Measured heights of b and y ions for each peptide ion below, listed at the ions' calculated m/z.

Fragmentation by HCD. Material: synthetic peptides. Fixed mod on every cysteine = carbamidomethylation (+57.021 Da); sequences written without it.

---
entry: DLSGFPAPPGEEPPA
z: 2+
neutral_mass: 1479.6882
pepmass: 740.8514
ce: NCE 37
mz: [187.108,229.118,284.160,373.172,520.240,617.293,688.330,696.320,793.373,1197.542]
intensity: [780,17,999,25,83,22,43,27,128,19]
annotation: ["y2","b2","y3","b4","b5","b6","b7","y7","y8","b12"]

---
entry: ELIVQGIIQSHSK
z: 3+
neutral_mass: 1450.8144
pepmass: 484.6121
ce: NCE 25
mz: [147.113,234.145,243.134,293.651,350.193,406.735,435.246,458.236,499.275,548.809,586.294,605.351,640.366,661.893,699.378,869.484,997.543]
intensity: [93,40,191,28,116,28,441,156,645,999,173,389,38,50,210,241,55]
annotation: ["y1","y2","b2","y5^2","y6^2","y7^2","y8^2","y4","y9^2","y10^2","y5","y11^2","b6","y12^2","y6","y8","y9"]

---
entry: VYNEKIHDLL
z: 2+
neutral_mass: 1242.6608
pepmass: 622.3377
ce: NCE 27
mz: [132.102,245.186,263.139,360.213,377.182,442.735,491.272,497.272,500.248,506.225,556.790,572.803,610.356,634.320,738.451,747.404,867.493,884.462,981.536,999.489,1112.573,1144.600]
intensity: [42,145,363,26,91,43,222,259,999,76,497,568,109,34,159,136,181,152,759,233,28,151]
annotation: ["y1","y2","b2","y3","b3","b7^2","y8^2","y4","b8^2","b4","b9^2","y9^2","y5","b5","y6","b6","y7","b7","y8","b8","b9","y9"]

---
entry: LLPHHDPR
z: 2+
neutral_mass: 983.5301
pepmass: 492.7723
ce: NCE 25
mz: [175.119,227.175,272.172,324.228,331.162,379.688,387.199,436.230,461.287,524.258,598.346,661.316,713.373,758.369]
intensity: [14,23,999,1,7,252,4,10,18,27,8,13,540,91]
annotation: ["y1","b2","y2","b3","y5^2","y6^2","y3","y7^2","b4","y4","b5","y5","b6","y6"]

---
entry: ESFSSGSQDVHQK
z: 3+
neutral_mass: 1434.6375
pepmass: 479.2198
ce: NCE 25
mz: [147.113,217.082,256.153,275.171,313.666,377.696,412.230,421.212,449.723,493.239,511.299,536.755,610.289,626.326,653.805,754.384,841.416,898.438,985.470,1072.502]
intensity: [26,49,15,62,10,28,61,87,439,741,30,999,256,72,53,38,23,35,23,12]
annotation: ["y1","b2","y4^2","y2","y5^2","y6^2","y3","y7^2","y8^2","y9^2","y4","y10^2","y11^2","y5","y12^2","y6","y7","y8","y9","y10"]

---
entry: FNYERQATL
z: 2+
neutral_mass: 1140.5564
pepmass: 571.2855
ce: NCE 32
mz: [132.102,233.150,262.119,425.182,588.346,710.326,717.389,838.384,880.452,909.421,994.495,1010.469]
intensity: [157,284,358,34,139,75,308,85,999,242,344,76]
annotation: ["y1","y2","b2","b3","y5","b5","y6","b6","y7","b7","y8","b8"]

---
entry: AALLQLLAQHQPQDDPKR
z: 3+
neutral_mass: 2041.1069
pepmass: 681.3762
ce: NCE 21
mz: [143.081,175.119,256.166,258.150,369.250,400.267,428.220,492.249,497.308,515.294,560.778,594.348,610.392,624.808,630.321,660.326,706.904,716.868,723.476,758.379,764.418,773.410,794.513,821.931,837.440,855.432,893.982,922.572,950.524,1187.690]
intensity: [100,52,600,44,338,219,103,54,187,105,160,41,285,187,41,845,34,795,186,19,38,794,74,88,999,166,490,25,158,41]
annotation: ["b2","y1","b3","y4^2","b4","y3","y7^2","y8^2","b5","y4","y9^2","b11^2","b6","y10^2","y5","y11^2","b13^2","y12^2","b7","y6","b14^2","y13^2","b8","b15^2","y14^2","y7","y15^2","b9","y16^2","b11"]

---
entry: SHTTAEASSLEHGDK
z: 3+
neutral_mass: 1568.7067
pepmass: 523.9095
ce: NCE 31
mz: [147.113,225.098,314.140,319.161,326.146,393.193,436.709,456.220,472.228,498.231,572.267,585.263,622.791,626.284,627.273,673.315,698.347,712.308,785.379,872.411,943.448,1072.491]
intensity: [231,999,66,199,166,252,402,317,216,371,161,378,226,92,564,646,587,168,549,555,240,111]
annotation: ["y1","b2","b6^2","y3","b3","y7^2","y8^2","y4","y9^2","b5","y11^2","y5","y12^2","b12^2","b6","y13^2","y6","b14^2","y7","y8","y9","y10"]

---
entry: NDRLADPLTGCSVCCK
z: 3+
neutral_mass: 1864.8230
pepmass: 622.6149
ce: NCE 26
mz: [147.113,307.143,343.167,386.178,391.693,407.156,435.667,448.235,467.174,486.191,498.759,499.262,527.270,566.242,570.299,591.259,607.285,650.801,653.275,685.326,700.335,780.351,782.379,813.305,870.327,895.463,971.374,996.511,1053.532,1084.458]
intensity: [46,124,71,8,414,139,90,159,274,236,372,144,44,148,95,120,27,8,347,999,8,11,392,270,759,474,874,86,47,31]
annotation: ["y1","y2","b6^2","b3","b7^2","y6^2","y7^2","b8^2","y3","y8^2","b9^2","b4","b10^2","y4","b5","y10^2","b11^2","b12^2","y5","b6","b13^2","b14^2","b7","y6","y7","b8","y8","b9","b10","y9"]

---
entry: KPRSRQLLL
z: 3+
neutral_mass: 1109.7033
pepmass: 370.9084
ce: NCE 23
mz: [132.102,245.186,313.198,365.235,377.228,433.770,443.285,490.312,491.811,729.462]
intensity: [132,21,5,702,14,110,8,421,999,3]
annotation: ["y1","y2","b5^2","y6^2","b6^2","b7^2","y7^2","b8^2","y8^2","y6"]